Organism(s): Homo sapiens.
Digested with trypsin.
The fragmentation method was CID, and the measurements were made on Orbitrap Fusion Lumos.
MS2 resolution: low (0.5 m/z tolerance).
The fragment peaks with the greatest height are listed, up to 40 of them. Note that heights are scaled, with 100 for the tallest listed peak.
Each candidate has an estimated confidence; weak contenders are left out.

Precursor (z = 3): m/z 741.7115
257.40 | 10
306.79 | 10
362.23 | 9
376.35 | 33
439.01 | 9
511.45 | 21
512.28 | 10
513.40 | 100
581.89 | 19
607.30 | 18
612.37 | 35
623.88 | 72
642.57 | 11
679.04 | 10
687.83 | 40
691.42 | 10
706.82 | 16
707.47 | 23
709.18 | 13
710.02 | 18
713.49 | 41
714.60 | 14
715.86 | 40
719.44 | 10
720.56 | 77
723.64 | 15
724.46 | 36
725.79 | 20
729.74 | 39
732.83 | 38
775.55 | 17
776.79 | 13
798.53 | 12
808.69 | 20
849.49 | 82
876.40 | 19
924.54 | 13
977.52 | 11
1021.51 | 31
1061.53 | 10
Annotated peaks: 376.35 [y1], 513.40 [y2], 257.40 [y2^2], 612.37 [y3], 306.79 [y3^2], 775.55 [y4], 439.01 [y5^2], 977.52 [y6], 581.89 [y8^2], 687.83 [y10^2], 607.30 [b3], 720.56 [b4], 849.49 [b5], 1061.53 [b7], 623.88 [b9^2], 924.54 [b14^2], 679.04 [y10-18^2], 715.86 [b11-18^2]
Rank 1: [TMT6plex]-C[Methylthio]IDLEPDNATTYVHK[TMT6plex]
Posterior probability: 99%
Chemical formula: C91[13C]8H157N21[15N]2O30S2
Calculated mass: 2222.1117 Da
Mass error: +0.4 ppm
Share of listed intensity explained: 58%
Bond coverage: 10 of 14
Protein: Mitochondrial import receptor subunit TOM70 (TOMM70, O94826)
Location: 502-516
Residues the ladder does not order: C1-D3, P6-D7, N8-A9